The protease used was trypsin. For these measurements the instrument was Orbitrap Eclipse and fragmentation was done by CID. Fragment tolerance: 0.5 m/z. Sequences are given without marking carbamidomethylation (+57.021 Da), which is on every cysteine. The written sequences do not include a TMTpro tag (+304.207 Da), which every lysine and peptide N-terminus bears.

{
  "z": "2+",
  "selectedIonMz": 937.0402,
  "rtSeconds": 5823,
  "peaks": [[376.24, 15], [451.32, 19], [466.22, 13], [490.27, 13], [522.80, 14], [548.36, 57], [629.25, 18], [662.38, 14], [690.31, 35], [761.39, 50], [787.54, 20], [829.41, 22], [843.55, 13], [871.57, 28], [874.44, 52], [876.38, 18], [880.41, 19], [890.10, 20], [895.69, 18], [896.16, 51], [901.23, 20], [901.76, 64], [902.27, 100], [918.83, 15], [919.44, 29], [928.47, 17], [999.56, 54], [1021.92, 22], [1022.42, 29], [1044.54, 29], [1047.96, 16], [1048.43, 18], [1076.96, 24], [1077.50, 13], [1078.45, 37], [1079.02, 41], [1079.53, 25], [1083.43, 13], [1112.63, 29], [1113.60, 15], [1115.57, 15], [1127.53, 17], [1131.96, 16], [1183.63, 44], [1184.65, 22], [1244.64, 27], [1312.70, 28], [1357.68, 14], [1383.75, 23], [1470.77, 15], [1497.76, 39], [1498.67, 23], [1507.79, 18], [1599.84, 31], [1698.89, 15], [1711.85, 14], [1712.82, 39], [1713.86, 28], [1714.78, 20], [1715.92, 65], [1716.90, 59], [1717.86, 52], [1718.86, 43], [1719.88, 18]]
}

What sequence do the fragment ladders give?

A precursor at m/z 937.0402 with charge 2+ means a neutral mass of 1872.066 Da.

Starting from water plus a proton (19.018), the y series reads from the C-terminus:
y(n) 629.25: +610.23 = residues not identified by this step
y(n) 829.41: +200.16 = possibly A + E, or L/I + S, or T + V (order not shown)
y(n) 999.56: +170.15 = possibly A + V, or G + L/I (order not shown)
y(n) 1112.63: +113.07 = L/I
y(n) 1183.63: +71.00 = A
y(n) 1312.70: +129.07 = E
y(n) 1383.75: +71.05 = A
y(n) 1497.76: +114.01 = N
Remaining mass between the last y ion and MH+: 375.31 = A with the terminal +304.21

From the N-terminus, the b series, with one proton (1.007) as its origin:
b1 376.24: +375.23 = A with the terminal +304.21
b2 490.27: +114.03 = N
b4 690.31: +200.04 = possibly A + E, or L/I + S, or T + V (order not shown)
b5 761.39: +71.08 = A
b6 874.44: +113.05 = L/I
b8 1044.54: +170.10 = possibly A + V, or G + L/I (order not shown)
b9 1115.57: +71.03 = A
b10 1244.64: +129.07 = E
b11 1357.68: +113.04 = L/I
b12 1470.77: +113.09 = L/I
b13 1599.84: +129.07 = E
b14 1698.89: +99.05 = V
From the final b ion to the whole peptide (MH+ minus water): 156.17 = R

These singly charged ions give only part of the sequence: ANAEAL<170.10>AELLEVR. L = Leu or Ile.

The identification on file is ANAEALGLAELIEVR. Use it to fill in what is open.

170.10: GL, 170.106 by calculation
Total: 1872.064 Da calculated, 1872.066 Da from the precursor.

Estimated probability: 0.99
Peaks accounted for: 629.25 (y5) | 829.41 (y7 +AE) | 999.56 (y9 +GL) | 1112.63 (y10 +L) | 1183.63 (y11 +A) | 1312.70 (y12 +E) | 1383.75 (y13 +A) | 1497.76 (y14 +N) | 376.24 (b1 +A) | 490.27 (b2 +N) | 690.31 (b4 +AE) | 761.39 (b5 +A) | 874.44 (b6 +L) | 1044.54 (b8 +GL) | 1115.57 (b9 +A) | 1244.64 (b10 +E) | 1357.68 (b11 +L) | 1470.77 (b12 +I) | 1599.84 (b13 +E) | 1698.89 (b14 +V) | 662.38 (a4) | 1113.60 (y10 M+1) | 1184.65 (y11 M+1) | 1498.67 (y14 M+1)